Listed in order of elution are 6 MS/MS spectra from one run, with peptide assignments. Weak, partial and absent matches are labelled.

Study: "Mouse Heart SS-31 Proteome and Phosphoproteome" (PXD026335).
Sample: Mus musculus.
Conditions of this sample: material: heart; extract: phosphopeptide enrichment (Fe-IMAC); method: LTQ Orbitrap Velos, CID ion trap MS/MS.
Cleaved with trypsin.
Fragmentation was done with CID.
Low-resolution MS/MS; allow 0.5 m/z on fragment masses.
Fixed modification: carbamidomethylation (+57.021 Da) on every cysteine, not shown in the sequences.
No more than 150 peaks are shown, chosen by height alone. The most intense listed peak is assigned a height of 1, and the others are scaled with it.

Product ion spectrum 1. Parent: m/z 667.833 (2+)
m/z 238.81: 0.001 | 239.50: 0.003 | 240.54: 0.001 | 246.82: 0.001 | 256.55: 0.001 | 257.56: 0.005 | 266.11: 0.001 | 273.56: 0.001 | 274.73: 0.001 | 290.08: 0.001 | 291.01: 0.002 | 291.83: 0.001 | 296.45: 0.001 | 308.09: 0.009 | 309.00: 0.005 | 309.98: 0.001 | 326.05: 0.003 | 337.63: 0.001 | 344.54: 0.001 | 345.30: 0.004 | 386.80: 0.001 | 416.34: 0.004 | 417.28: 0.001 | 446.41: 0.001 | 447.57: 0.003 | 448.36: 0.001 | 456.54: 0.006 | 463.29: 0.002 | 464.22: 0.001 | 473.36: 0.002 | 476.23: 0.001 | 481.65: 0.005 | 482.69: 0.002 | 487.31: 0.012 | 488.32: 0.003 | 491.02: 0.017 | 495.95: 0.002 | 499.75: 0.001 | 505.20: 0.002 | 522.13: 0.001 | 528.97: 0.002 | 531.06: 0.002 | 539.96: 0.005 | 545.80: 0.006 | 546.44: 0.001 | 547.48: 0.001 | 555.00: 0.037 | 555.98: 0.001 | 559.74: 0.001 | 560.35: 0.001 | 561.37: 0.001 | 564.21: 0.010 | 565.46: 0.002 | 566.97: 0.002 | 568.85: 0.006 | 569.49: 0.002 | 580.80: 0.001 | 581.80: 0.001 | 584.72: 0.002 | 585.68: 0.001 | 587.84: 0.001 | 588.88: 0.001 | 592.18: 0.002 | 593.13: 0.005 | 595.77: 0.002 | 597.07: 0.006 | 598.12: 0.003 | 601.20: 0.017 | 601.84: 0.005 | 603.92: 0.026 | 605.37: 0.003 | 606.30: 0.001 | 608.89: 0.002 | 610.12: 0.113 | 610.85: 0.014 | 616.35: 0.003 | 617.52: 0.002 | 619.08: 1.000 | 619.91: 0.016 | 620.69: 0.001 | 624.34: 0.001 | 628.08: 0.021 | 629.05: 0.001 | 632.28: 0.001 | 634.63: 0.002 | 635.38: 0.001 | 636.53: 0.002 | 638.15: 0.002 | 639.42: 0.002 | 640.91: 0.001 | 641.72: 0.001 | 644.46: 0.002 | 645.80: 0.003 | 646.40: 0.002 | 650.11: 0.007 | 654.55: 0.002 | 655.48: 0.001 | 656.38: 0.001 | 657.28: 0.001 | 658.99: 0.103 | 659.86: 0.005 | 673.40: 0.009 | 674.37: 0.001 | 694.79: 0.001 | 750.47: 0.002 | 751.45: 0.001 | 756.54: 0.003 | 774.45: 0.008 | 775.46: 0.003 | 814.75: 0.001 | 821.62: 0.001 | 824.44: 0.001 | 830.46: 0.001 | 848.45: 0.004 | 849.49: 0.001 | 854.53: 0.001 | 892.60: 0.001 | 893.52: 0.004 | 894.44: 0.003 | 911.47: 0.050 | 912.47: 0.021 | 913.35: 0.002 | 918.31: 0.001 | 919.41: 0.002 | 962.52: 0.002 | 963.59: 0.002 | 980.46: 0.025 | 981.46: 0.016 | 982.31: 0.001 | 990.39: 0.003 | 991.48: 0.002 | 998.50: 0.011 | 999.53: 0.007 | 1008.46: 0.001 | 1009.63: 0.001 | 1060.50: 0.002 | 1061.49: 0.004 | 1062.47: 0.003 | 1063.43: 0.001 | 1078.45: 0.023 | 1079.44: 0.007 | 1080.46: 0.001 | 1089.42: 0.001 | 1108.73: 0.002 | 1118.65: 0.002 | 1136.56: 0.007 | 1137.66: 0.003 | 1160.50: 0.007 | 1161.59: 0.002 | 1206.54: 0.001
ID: KKS(ph)HTGEAAAVR
Assignment confidence: 80%
Other possibilities: KKSHT(ph)GEAAAVR (confidence 5%)
The site of the modification is ambiguous.
Fragment ions, taking the likeliest candidate: 555.00 [y11-H3PO4++], 603.92 [y11++], 619.08 [p-H3PO4++], 658.99 [p-H2O++], 911.47 [y9], 912.47 [y9 isotope], 980.46 [y10-H3PO4], 981.46 [y10-H3PO4 isotope], 1078.45 [y10], 1079.44 [y10 isotope]

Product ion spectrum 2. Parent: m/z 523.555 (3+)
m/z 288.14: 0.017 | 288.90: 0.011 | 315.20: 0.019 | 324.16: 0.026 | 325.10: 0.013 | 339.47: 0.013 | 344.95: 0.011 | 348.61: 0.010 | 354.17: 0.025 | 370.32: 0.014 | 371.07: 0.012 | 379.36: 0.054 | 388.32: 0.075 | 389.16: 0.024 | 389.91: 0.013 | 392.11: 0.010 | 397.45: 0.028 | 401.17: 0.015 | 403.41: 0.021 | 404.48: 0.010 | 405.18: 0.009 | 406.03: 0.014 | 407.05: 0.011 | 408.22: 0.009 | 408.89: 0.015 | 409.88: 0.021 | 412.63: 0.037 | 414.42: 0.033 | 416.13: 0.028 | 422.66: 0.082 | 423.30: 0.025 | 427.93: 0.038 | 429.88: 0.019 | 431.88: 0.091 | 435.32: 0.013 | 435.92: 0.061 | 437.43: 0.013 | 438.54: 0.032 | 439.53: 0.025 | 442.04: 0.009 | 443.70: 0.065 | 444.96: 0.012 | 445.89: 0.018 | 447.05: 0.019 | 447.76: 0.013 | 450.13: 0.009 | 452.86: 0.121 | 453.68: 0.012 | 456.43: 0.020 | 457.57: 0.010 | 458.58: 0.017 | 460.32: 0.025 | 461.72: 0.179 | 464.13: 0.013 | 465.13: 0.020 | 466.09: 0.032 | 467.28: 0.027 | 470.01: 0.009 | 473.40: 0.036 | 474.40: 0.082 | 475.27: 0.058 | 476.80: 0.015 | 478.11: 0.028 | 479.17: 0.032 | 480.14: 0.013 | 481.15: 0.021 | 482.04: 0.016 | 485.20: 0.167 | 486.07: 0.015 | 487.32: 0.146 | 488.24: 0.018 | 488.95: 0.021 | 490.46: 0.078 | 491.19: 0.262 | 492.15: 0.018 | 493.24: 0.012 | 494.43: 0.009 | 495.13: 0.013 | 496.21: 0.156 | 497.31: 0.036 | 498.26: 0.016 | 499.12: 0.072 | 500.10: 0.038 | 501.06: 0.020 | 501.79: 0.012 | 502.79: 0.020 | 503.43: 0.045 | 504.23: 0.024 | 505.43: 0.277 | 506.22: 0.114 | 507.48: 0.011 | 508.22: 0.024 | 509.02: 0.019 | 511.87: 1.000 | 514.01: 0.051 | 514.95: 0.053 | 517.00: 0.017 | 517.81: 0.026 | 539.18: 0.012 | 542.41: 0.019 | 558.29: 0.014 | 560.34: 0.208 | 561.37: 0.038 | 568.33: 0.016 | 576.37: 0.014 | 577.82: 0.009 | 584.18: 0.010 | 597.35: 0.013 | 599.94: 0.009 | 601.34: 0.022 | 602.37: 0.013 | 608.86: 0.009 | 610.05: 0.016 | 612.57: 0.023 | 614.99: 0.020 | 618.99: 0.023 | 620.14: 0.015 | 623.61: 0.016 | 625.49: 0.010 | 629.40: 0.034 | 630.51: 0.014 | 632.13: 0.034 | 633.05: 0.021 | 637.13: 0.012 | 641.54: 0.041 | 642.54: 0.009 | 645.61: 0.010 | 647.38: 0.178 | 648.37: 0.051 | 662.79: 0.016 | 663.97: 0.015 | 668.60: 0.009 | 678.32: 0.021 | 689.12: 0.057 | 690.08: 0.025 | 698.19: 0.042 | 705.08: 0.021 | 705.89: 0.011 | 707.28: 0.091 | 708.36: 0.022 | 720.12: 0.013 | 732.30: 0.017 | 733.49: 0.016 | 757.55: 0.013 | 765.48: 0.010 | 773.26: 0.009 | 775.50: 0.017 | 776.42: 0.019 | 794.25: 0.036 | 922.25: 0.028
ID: SHS(ph)PSMSQSGSQLR
Assignment confidence: 75%
Other possibilities: S(ph)HSPSMSQSGSQLR (confidence 20%)
The site of the modification is ambiguous.
Fragment ions, taking the likeliest candidate: 422.66 [y8-H2O++], 431.88 [y8++], 452.86 [b8-H2O++], 456.43 [b9-H3PO4++], 461.72 [b8++], 491.19 [p-H3PO4+++], 496.21 [b9-H2O++], 503.43 [y4], 505.43 [b9++], 560.34 [y5], 561.37 [y5 isotope], 647.38 [y6], 648.37 [y6 isotope], 707.28 [b6], 708.36 [b6 isotope], 794.25 [b7], 922.25 [b8]

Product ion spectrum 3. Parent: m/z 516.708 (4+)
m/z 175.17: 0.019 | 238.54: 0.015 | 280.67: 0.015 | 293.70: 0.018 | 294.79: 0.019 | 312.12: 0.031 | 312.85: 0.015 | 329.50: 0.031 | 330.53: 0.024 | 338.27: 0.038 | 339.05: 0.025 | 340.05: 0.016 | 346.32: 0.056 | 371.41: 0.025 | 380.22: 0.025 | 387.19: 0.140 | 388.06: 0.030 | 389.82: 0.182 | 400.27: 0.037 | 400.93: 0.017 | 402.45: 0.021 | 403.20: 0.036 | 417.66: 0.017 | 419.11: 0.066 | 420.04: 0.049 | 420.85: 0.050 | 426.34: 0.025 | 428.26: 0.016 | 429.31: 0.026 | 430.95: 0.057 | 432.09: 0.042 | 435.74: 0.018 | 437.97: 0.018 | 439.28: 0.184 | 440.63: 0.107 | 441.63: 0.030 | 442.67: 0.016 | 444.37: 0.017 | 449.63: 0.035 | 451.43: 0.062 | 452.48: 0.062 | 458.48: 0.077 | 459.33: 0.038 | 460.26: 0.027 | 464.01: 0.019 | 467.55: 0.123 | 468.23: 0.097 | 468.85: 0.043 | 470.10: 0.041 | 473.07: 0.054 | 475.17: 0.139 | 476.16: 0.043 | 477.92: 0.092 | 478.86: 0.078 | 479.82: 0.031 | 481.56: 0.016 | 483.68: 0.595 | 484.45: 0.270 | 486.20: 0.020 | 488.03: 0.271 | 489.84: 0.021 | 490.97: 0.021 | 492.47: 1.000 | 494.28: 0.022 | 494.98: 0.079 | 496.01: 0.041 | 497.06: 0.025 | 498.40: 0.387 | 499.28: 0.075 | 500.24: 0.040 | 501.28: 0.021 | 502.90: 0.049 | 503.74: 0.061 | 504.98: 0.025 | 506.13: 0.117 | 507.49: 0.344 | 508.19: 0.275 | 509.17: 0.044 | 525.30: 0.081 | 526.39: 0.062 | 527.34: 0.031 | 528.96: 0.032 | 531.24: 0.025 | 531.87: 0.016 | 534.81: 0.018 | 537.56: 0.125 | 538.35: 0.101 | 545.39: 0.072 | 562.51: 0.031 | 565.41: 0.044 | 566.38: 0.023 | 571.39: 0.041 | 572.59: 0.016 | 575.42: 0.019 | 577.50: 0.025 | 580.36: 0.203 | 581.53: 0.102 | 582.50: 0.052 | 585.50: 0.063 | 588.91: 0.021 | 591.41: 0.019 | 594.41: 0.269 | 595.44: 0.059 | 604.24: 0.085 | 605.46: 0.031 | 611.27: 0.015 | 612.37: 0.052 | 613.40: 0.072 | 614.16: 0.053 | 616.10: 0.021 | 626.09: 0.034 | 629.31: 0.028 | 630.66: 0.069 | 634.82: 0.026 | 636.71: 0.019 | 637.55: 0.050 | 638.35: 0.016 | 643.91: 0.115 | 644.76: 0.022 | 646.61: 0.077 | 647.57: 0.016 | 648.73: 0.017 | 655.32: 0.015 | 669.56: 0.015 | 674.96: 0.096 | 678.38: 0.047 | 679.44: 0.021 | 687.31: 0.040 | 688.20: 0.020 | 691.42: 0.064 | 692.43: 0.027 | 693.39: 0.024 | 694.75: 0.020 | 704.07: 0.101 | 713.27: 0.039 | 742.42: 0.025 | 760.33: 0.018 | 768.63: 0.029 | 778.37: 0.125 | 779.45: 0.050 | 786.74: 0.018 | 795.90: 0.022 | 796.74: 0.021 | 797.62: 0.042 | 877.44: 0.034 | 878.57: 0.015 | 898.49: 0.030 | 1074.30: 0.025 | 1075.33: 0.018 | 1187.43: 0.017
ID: S(ph)HSHEDEDGIVSSEYHR
Assignment confidence: 60%
Other possibilities: SHS(ph)HEDEDGIVSSEYHR (confidence 35%)
The site of the modification is ambiguous.
Fragment ions, taking the likeliest candidate: 312.12 [y2], 387.19 [b6++], 389.82 [y6++], 439.28 [y7++], 475.17 [y3], 476.16 [y3 isotope], 492.47 [p-H3PO4++++], 537.56 [b9++], 545.39 [b10-H3PO4++], 594.41 [b10++], 604.24 [y4], 643.91 [b11++], 691.42 [y5], 692.43 [y5 isotope], 704.07 [y12++], 778.37 [y6], 779.45 [y6 isotope], 877.44 [y7], 878.57 [y7 isotope], 1074.30 [b9], 1075.33 [b9 isotope]

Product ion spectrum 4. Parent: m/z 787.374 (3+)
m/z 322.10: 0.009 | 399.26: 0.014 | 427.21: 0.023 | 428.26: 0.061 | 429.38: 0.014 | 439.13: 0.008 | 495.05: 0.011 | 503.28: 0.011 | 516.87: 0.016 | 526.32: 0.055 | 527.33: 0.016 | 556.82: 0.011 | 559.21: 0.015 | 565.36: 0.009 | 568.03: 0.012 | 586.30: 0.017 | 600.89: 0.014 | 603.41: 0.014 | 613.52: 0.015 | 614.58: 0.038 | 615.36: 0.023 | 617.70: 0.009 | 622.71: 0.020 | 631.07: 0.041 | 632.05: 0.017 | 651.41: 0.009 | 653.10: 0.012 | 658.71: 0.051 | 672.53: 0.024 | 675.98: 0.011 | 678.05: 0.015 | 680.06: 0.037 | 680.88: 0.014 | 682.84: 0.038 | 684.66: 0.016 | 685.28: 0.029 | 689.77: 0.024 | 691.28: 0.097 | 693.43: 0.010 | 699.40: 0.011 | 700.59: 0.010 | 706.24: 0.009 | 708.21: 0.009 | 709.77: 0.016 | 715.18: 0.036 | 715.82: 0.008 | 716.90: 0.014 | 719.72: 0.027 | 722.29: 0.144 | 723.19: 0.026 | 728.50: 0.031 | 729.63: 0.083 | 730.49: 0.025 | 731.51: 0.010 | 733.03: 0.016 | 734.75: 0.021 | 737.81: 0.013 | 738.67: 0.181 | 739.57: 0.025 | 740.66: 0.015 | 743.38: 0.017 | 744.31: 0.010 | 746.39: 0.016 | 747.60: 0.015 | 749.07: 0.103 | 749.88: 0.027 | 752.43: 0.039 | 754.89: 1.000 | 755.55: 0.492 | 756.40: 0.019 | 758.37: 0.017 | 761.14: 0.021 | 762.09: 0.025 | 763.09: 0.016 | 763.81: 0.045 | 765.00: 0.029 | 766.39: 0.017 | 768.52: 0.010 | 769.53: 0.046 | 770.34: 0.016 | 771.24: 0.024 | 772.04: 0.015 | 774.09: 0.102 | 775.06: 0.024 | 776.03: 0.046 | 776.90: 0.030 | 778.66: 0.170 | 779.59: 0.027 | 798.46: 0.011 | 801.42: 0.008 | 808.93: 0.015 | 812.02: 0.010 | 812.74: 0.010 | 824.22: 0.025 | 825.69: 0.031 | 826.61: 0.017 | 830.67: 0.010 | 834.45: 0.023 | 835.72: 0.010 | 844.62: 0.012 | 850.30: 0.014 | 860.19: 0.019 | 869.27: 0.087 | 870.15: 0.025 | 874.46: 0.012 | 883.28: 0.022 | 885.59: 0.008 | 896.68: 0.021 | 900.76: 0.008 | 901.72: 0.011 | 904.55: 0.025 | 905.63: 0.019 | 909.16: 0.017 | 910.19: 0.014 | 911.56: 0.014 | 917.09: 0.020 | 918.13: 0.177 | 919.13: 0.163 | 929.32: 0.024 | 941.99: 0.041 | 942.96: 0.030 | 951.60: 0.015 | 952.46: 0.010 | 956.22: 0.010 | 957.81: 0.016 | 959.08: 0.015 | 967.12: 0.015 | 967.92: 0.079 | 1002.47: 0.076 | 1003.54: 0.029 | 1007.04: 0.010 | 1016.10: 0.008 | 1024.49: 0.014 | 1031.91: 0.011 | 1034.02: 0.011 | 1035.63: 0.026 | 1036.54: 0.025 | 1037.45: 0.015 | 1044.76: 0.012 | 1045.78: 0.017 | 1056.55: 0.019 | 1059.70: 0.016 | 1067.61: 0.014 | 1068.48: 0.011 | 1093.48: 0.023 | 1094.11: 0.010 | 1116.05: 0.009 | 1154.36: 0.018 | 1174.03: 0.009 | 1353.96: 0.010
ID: FAAHVSPAQGS(ph)PKPAPAAS(ph)PGVR
Assignment confidence: 90%
Other possibilities: FAAHVS(ph)PAQGSPKPAPAAS(ph)PGVR (confidence 10%)
The site of the modification is ambiguous.
Elemental formula: C98H156N30O34P2; Bond coverage: 9 of 22; Residues whose order the peaks leave open: S6-S11, P12-K13, A15-S19, P20-V22
Fragment ions, taking the likeliest candidate: 427.21 [b4], 428.26 [y4], 429.38 [y4 isotope], 526.32 [b5], 527.33 [b5 isotope], 614.58 [y12++], 631.07 [b13-H3PO4++], 691.28 [y20+++], 728.50 [b14++], 729.63 [b22+++], 738.67 [y22+++], 754.89 [p-H3PO4+++], 869.27 [y18-H3PO4++], 904.55 [y10-H3PO4], 918.13 [y18++ or b19-H3PO4++], 1002.47 [y10], 1003.54 [y10 isotope], 1093.48 [b22++]

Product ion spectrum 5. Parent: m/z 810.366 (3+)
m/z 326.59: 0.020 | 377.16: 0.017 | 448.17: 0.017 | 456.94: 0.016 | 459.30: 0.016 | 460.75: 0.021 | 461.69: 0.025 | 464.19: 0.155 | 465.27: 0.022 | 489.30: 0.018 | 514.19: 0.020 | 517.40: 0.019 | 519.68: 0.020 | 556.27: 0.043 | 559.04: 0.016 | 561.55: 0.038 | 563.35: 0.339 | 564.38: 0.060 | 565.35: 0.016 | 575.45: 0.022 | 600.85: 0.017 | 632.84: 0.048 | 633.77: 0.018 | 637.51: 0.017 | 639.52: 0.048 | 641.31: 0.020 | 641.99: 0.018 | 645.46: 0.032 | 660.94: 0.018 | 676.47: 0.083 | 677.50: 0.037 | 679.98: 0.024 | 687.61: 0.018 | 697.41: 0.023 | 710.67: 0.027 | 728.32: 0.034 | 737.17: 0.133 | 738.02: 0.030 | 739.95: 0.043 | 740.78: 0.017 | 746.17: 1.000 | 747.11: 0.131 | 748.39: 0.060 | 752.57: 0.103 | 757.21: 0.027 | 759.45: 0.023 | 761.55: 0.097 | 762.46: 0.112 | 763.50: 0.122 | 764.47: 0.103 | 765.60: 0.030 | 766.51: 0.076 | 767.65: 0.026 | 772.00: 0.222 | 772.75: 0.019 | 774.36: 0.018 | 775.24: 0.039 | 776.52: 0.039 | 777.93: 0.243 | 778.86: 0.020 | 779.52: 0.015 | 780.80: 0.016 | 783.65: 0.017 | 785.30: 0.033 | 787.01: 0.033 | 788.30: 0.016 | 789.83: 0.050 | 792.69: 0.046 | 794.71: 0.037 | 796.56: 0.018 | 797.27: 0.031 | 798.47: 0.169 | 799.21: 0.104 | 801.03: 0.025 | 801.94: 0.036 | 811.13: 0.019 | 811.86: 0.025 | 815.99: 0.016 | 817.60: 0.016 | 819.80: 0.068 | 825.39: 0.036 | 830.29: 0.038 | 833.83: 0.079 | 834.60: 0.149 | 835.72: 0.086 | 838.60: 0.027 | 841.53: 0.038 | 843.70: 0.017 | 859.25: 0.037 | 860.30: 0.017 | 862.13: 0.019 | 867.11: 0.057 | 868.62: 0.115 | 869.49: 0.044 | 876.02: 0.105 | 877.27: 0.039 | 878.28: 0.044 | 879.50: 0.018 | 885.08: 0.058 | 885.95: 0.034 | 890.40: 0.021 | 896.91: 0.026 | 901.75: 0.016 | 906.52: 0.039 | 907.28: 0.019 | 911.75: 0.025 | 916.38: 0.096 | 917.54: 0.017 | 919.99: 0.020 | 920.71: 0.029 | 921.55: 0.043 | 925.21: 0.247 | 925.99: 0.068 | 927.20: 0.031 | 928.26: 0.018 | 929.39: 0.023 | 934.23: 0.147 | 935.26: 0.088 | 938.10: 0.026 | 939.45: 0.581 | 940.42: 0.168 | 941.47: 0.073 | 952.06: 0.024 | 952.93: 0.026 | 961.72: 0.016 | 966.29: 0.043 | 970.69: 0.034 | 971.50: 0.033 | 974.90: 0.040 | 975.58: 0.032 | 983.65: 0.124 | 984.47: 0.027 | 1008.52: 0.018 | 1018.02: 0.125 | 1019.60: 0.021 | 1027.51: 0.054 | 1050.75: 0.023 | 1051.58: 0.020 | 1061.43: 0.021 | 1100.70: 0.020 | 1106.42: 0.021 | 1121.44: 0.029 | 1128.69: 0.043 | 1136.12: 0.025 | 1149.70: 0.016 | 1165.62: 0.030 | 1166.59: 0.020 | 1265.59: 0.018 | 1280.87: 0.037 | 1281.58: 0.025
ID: ASSSRSS(ph)PVPIDDDTASIVSSDR
Assignment confidence: 70%
Other possibilities: ASSSRS(ph)SPVPIDDDTASIVSSDR (confidence 10%); ASS(ph)SRSSPVPIDDDTASIVSSDR (confidence 5%); ASSS(ph)RSSPVPIDDDTASIVSSDR (confidence 5%)
The site of the modification is ambiguous.
Fragment ions, taking the likeliest candidate: 464.19 [y4], 465.27 [y4 isotope], 563.35 [y5], 564.38 [y5 isotope], 676.47 [y6], 677.50 [y6 isotope], 746.17 [y14++], 763.50 [y7], 777.93 [p-H3PO4+++], 798.47 [b15++], 834.60 [y8], 835.72 [y8 isotope], 841.53 [b9-H3PO4], 868.62 [b17-H2O++], 885.08 [b18-H3PO4++], 925.21 [b18-H2O++], 934.23 [b18++], 939.45 [b9], 940.42 [b9 isotope], 983.65 [b19++], 1018.02 [b20-H2O++], 1165.62 [y11]

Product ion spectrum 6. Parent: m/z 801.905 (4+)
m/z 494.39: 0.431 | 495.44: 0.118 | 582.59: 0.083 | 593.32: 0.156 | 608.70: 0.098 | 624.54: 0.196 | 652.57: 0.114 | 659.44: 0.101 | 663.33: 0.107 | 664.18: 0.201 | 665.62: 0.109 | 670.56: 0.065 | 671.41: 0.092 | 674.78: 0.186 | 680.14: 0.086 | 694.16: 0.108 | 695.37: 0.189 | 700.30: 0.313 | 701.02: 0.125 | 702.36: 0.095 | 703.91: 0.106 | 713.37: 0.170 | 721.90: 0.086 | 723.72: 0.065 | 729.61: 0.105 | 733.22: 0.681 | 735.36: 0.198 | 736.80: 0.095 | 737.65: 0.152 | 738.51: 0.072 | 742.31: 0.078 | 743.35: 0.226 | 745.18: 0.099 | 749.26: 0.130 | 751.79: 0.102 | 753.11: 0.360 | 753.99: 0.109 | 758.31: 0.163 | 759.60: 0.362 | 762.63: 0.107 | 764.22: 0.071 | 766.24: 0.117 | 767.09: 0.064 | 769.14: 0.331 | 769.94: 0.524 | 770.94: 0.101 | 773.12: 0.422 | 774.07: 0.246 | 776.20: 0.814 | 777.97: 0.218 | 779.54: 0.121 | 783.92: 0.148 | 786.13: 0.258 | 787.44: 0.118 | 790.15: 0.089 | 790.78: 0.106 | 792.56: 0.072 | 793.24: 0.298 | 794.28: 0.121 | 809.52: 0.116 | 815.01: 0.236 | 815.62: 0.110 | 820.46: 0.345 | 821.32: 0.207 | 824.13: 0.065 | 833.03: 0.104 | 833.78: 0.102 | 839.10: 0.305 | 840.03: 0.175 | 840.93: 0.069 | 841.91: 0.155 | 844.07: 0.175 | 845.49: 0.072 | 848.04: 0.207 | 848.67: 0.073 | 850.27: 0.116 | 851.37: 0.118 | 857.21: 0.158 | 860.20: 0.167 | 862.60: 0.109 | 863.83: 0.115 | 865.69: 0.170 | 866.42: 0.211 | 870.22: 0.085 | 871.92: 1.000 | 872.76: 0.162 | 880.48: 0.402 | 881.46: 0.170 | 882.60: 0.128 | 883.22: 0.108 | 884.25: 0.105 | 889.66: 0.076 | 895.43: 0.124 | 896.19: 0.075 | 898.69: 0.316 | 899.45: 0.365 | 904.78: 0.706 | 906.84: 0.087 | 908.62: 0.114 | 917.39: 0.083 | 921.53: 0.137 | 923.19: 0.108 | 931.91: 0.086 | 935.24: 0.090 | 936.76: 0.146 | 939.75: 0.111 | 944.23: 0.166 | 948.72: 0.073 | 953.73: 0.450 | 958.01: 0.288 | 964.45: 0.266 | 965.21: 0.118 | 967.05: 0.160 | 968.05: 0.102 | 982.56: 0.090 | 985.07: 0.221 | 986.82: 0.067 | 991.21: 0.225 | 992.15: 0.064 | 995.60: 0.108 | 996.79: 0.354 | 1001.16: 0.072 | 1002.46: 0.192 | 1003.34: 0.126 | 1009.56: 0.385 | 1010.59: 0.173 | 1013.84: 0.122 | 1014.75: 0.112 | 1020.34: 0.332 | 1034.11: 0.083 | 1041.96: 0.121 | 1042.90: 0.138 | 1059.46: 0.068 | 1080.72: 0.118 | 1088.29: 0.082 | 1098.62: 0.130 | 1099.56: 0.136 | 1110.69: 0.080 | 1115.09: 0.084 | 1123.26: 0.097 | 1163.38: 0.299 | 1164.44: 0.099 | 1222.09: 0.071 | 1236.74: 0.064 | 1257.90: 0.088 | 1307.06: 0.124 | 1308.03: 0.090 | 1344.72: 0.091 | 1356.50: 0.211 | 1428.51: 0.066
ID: ARVPTVPPRPGSSLS(ph)GSIENLESEAVFEAK
Assignment confidence: 45%
Other possibilities: ARVPTVPPRPGSS(ph)LSGSIENLESEAVFEAK (confidence 20%); ARVPTVPPRPGSSLSGS(ph)IENLESEAVFEAK (confidence 15%); ARVPTVPPRPGS(ph)SLSGSIENLESEAVFEAK (confidence 10%)
The site of the modification is ambiguous.
Fragment ions, taking the likeliest candidate: 494.39 [y4], 495.44 [y4 isotope], 593.32 [y5], 700.30 [b21-H3PO4+++], 820.46 [b16++], 839.10 [b25-H3PO4+++], 880.48 [y8], 881.46 [y8 isotope], 904.78 [b26+++], 953.73 [b27+++], 985.07 [b19++], 995.60 [y18++], 996.79 [b28+++], 1009.56 [y9], 1010.59 [y9 isotope], 1020.34 [b29+++], 1098.62 [b21++], 1110.69 [b11-H2O], 1163.38 [b22++], 1222.09 [b24-H3PO4++], 1236.74 [y11], 1257.90 [b25-H3PO4++], 1356.50 [b26++]